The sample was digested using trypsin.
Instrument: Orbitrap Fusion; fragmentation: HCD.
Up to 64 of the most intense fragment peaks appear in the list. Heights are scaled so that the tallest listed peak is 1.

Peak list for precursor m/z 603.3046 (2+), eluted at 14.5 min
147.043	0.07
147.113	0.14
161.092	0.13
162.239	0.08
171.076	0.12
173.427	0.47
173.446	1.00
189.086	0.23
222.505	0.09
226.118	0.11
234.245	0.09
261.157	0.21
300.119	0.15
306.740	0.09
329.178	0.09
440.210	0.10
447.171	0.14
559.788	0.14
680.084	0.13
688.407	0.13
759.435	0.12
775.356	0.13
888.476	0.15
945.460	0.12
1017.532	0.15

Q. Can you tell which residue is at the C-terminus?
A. Lysine (K)

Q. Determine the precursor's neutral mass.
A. Applying (m/z − 1.00728) × 2 yields 1204.595 Da.

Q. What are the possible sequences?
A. STEEAKEVANK
P(correct): 99%

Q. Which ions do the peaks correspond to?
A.
- 147.11: y1+
- 161.09: a2+
- 171.08: b2-H2O+
- 189.09: b2+
- 261.16: y2+
- 300.12: b3-H2O+
- 447.17: b4+
- 559.79: y10++
- 688.41: y6+
- 759.44: y7+
- 775.36: b7+
- 888.48: y8+
- 945.46: b9+
- 1017.53: y9+

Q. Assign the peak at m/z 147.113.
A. It is y1+ at m/z 147.113: the last residue (K), charge 1+.